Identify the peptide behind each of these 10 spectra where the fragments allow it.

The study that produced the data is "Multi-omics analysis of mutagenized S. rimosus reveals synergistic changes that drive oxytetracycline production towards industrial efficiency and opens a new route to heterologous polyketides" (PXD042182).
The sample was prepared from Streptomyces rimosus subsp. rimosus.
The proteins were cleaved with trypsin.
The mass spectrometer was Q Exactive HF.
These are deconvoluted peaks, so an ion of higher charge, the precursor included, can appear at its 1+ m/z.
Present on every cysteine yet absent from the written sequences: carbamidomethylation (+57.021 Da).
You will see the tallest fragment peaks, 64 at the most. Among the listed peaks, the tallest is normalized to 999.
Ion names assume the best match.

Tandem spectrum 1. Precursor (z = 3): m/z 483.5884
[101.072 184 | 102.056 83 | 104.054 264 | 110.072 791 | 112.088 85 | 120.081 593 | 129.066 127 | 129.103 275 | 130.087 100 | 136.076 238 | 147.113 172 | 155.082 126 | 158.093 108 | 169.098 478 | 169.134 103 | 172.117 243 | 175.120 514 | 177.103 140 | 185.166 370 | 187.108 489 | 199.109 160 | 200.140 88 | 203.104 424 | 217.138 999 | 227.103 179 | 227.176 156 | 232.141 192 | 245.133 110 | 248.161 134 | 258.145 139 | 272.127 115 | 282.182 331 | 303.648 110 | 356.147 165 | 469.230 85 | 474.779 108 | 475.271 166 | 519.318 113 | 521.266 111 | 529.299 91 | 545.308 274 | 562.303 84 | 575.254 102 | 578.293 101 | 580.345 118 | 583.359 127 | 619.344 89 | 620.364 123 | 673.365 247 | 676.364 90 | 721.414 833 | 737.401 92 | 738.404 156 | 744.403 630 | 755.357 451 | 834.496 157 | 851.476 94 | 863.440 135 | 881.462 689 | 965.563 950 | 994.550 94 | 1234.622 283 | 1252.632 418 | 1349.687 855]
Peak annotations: 101.07 immonium Q; 102.06 immonium E; 110.07 immonium H; 112.09 immonium R-NH3; 158.09 y(1)-NH3; 169.13 a(2); 175.12 y(1); 356.15 int PEE; 469.23 int PEEL; 545.31 y(4); 562.30 y(9)++; 673.37 y(5); 744.40 y(6); 881.46 y(7); 994.55 y(8); 1234.62 y(10)-H2O; 1252.63 y(10); 1349.69 y(11)
Best match: VPEELHAQLQER
Est. probability: 0.99
Formula: C62H101N19O21
Calculated monoisotopic mass: 1447.7419 Da
Mass error: +1.0 ppm
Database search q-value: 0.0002
Protein's organism: Streptomyces rimosus

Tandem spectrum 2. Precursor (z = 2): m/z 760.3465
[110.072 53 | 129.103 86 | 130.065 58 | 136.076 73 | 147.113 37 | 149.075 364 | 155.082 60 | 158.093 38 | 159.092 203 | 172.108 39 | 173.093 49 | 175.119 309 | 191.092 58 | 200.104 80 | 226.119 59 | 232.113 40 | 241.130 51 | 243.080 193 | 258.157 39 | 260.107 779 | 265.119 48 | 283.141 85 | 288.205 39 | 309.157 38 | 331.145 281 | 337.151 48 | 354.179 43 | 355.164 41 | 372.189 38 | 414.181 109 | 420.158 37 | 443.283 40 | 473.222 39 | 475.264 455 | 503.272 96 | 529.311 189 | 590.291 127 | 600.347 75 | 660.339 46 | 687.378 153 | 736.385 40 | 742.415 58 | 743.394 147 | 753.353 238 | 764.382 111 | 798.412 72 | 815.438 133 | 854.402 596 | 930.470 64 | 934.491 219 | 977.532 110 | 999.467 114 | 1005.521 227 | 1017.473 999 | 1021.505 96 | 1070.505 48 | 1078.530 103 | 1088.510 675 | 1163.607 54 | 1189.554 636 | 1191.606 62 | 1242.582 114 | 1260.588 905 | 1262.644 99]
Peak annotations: 136.08 immonium Y; 155.08 int AT-H2O; 158.09 y(1)-NH3; 172.11 int QA-CO; 173.09 int AT; 175.12 y(1); 200.10 int QA; 232.11 a(2); 243.08 b(2)-NH3; 258.16 y(2)-H2O; 260.11 b(2); 265.12 int YT; 331.15 b(3); 372.19 int QATA; 414.18 b(4)-H2O; 475.26 y(4); 590.29 y(5); 753.35 y(6); 854.40 y(7); 1017.47 y(8); 1088.51 y(9); 1189.55 y(10); 1242.58 y(11)-H2O; 1260.59 y(11)
Best match: MQATAYTYDAQTR
Est. probability: 0.99
Formula: C64H98N18O23S
Calculated monoisotopic mass: 1518.6773 Da
Mass error: +0.8 ppm
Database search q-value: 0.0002
Protein's organism: Streptomyces rimosus

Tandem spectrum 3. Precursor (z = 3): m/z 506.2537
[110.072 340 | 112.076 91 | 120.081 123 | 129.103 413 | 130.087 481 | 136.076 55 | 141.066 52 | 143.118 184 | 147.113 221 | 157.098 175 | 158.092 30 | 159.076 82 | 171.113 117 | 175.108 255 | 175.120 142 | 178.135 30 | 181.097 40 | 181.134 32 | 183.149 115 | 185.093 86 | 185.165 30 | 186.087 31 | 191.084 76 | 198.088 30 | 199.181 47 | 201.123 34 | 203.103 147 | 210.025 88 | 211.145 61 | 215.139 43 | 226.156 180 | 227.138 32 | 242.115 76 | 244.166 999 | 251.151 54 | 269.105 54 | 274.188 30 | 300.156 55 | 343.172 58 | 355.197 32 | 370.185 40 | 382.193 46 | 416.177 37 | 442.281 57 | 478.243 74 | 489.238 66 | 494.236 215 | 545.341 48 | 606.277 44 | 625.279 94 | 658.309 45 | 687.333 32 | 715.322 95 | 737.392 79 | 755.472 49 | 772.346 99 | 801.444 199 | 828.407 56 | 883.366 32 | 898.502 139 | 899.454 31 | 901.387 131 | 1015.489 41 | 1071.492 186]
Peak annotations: 110.07 immonium H; 120.08 immonium F; 129.10 y(1)-H2O; 130.09 y(1)-NH3; 141.07 int TG-H2O; 143.12 int GI-CO; 147.11 y(1); 159.08 int TG; 171.11 int GI; 175.11 a(2); 185.09 b(2)-H2O; 203.10 b(2); 226.16 y(2)-H2O; 227.14 y(2)-NH3; 242.12 b(3)-H2O; 244.17 y(2); 251.15 int HI; 300.16 int GIE; 355.20 b(4)-H2O; 382.19 int MHI; 416.18 int FMH; 494.24 int HIQD; 737.39 y(6)
Best match: TTGIEFMHIQDPK
Est. probability: 0.90
Formula: C67H105N17O21S
Calculated monoisotopic mass: 1515.7392 Da
Mass error: +0.1 ppm
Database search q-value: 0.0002
Protein's organism: Streptomyces rimosus

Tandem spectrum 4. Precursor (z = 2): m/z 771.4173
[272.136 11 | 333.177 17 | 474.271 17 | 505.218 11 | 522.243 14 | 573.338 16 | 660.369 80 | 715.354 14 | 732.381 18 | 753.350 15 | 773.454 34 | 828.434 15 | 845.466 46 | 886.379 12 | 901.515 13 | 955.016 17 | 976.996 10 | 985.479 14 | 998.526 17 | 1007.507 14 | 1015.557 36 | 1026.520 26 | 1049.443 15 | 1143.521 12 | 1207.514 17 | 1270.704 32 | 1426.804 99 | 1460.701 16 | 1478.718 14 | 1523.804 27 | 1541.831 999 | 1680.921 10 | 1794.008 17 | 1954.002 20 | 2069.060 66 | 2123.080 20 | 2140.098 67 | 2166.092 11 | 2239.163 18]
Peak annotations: 272.14 b(2); 1270.70 y(12); 1426.80 y(13); 1541.83 prec
Best match: DRPEESALLTALAR
Est. probability: 0.60

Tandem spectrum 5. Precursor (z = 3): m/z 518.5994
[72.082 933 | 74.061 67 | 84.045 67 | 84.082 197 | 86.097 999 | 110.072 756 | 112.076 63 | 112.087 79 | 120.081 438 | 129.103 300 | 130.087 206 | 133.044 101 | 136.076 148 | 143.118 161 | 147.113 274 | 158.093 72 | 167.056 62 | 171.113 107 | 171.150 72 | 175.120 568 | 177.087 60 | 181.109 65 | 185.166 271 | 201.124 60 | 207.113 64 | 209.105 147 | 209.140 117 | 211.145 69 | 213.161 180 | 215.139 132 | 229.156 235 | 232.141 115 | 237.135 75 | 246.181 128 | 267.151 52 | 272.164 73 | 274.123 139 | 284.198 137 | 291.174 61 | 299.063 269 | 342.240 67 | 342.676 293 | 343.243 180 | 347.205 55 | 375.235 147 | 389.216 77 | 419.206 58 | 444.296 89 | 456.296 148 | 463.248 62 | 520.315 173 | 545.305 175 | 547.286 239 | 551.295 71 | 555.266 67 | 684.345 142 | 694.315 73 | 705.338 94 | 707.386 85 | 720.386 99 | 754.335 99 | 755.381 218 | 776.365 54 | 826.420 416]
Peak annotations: 72.08 immonium V; 84.05 immonium E-H2O; 112.09 immonium R-NH3; 133.04 immonium C(cam); 158.09 y(1)-NH3; 175.12 y(1); 237.14 b(2)-NH3; 389.22 y(3); 545.31 y(5); 551.30 b(5); 705.34 y(6); 707.39 b(7)
Best match: RPPAEVGAACGVVDR
Est. probability: 0.99
Formula: C64H108N22O21S
Calculated monoisotopic mass: 1552.7780 Da
Mass error: -1.1 ppm
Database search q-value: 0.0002
Protein's organism: Streptomyces rimosus

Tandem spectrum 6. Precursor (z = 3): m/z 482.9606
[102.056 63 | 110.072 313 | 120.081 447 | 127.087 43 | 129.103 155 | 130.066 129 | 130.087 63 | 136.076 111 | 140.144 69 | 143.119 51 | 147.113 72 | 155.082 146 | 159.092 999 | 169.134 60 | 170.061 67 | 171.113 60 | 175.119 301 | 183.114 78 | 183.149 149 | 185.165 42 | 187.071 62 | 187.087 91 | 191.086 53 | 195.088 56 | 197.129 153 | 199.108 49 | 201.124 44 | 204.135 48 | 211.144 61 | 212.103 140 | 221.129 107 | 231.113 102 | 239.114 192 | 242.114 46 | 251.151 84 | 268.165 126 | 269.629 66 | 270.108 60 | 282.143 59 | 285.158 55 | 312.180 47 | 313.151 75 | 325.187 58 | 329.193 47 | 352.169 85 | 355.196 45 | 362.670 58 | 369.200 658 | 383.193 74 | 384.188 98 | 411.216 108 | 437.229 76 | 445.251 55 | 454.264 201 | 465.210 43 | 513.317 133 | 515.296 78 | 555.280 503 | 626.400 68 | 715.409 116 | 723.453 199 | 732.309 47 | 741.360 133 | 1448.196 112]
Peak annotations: 175.12 y(1); 197.13 b(2)-H2O; 513.32 y(5); 626.40 y(6); 723.45 y(7)
Best match: LTTPTPIPLGAPIR
Est. probability: 0.90
Formula: C67H115N17O18
Calculated monoisotopic mass: 1445.8606 Da
Mass error: -0.4 ppm
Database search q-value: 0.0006
Protein's organism: Streptomyces rimosus

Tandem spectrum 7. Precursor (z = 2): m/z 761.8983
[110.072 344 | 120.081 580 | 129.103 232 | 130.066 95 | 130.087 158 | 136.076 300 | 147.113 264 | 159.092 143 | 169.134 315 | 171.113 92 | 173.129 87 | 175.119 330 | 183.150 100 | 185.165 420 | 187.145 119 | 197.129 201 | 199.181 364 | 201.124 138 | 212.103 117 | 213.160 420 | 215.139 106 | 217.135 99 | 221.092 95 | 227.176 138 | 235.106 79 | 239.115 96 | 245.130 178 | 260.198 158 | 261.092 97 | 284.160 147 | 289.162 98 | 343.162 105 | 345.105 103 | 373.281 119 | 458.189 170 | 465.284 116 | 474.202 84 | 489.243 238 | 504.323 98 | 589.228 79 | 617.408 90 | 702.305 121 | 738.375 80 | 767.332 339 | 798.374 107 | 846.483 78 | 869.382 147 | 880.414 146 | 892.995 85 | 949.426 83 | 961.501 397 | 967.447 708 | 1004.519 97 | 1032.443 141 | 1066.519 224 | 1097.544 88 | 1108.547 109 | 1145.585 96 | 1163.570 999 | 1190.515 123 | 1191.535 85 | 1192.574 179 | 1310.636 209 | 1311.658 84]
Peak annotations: 120.08 immonium F; 136.08 immonium Y; 169.13 int PV-CO; 173.13 int SI-CO; 175.12 y(1); 185.17 a(2); 197.13 int PV; 201.12 int SI; 213.16 b(2); 217.14 int FP-CO; 245.13 int FP; 284.16 int PVS; 289.16 y(2); 489.24 y(4); 767.33 y(6); 880.41 y(7); 967.45 y(8); 1066.52 y(9); 1163.57 y(10); 1310.64 y(11)
Best match: IVFPVSIYDAENR
Est. probability: 0.99
Formula: C70H107N17O21
Calculated monoisotopic mass: 1521.7827 Da
Mass error: -0.5 ppm
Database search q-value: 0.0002

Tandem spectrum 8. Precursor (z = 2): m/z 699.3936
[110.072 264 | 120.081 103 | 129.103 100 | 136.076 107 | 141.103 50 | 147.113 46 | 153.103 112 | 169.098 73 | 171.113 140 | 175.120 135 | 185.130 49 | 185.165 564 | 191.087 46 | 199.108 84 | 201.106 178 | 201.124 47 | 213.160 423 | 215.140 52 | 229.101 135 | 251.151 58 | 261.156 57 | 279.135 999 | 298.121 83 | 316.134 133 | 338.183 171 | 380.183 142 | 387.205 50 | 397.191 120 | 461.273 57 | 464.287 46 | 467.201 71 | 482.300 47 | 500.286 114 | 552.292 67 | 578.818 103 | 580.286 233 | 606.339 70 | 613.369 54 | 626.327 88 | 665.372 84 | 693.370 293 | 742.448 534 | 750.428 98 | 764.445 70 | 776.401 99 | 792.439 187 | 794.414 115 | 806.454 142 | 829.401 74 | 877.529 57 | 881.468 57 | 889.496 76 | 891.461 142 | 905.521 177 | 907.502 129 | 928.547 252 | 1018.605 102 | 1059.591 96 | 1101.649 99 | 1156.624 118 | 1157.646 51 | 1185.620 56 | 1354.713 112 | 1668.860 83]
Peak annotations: 129.10 y(1)-H2O; 147.11 y(1); 261.16 y(2); 461.27 y(4); 742.45 y(7); 928.55 y(9); 1059.59 y(10)
Best match: AGIPMSVPALTVNK
Est. probability: 0.90
Formula: C62H108N16O18S
Calculated monoisotopic mass: 1396.7748 Da
Mass error: -1.6 ppm
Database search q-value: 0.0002
Protein's organism: Streptomyces rimosus

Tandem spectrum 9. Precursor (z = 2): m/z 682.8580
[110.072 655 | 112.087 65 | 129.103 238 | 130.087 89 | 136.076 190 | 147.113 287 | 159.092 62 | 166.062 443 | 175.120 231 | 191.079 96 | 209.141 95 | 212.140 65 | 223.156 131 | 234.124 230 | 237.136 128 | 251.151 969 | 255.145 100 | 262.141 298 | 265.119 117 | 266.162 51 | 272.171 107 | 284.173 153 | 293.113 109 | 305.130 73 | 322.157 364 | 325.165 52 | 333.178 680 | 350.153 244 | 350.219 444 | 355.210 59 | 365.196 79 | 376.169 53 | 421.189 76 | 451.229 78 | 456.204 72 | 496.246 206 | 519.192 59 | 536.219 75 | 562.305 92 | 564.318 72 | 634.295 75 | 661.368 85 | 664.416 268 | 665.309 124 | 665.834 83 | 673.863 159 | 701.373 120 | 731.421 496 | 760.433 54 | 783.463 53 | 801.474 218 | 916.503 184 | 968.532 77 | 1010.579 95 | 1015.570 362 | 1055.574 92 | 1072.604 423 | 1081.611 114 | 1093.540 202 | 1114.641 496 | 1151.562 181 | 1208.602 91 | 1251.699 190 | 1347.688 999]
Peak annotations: 112.09 immonium R-NH3; 136.08 immonium Y; 175.12 y(1); 255.15 y(2)-NH3; 265.12 a(2); 272.17 y(2); 293.11 b(2); 634.30 b(5); 731.42 y(6); 1055.57 y(9)-NH3; 1072.60 y(9); 1093.54 b(9)
Best match: YEANRPSFKPR
Est. probability: 0.90
Formula: C61H93N19O17
Calculated monoisotopic mass: 1363.6997 Da
Mass error: +1.3 ppm
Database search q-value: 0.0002
Protein's organism: Streptomyces rimosus

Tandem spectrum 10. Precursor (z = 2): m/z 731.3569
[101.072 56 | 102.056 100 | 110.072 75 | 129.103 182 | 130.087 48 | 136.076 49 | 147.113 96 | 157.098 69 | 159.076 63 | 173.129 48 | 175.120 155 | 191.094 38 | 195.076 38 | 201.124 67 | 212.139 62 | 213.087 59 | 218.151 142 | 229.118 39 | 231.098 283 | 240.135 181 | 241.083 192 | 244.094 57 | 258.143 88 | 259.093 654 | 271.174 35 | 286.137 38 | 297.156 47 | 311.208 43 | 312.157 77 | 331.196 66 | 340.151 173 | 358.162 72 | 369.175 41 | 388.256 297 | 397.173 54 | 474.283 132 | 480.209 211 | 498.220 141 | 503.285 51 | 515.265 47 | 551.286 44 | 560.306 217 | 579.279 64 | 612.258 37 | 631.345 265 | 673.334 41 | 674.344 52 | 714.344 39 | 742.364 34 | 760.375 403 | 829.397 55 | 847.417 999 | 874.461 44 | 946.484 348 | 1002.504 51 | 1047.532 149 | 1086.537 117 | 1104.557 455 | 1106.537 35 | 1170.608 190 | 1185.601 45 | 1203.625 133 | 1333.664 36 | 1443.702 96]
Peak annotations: 102.06 a(1); 129.10 y(1)-H2O; 130.09 y(1)-NH3; 147.11 y(1); 157.10 int VG; 159.08 int GT; 201.12 y(2)-NH3; 218.15 y(2); 229.12 int EV; 231.10 a(2); 240.14 int VGT-H2O; 241.08 b(2)-H2O; 244.09 int AGD; 258.14 int VGT; 259.09 b(2); 340.15 b(3)-H2O; 358.16 b(3); 388.26 y(4); 397.17 b(4)-H2O; 498.22 b(5)-H2O; 503.29 y(5); 515.27 y(11)-H2O++; 560.31 y(6); 631.35 y(7); 847.42 y(9); 946.48 y(10); 1047.53 y(11); 1086.54 y(12)-H2O; 1104.56 y(12); 1203.63 y(13)
Best match: EEVGTVSEAGDGIAK
Est. probability: 0.99
Formula: C60H100N16O26
Calculated monoisotopic mass: 1460.6995 Da
Mass error: -0.2 ppm
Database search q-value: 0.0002
Protein's organism: Streptomyces rimosus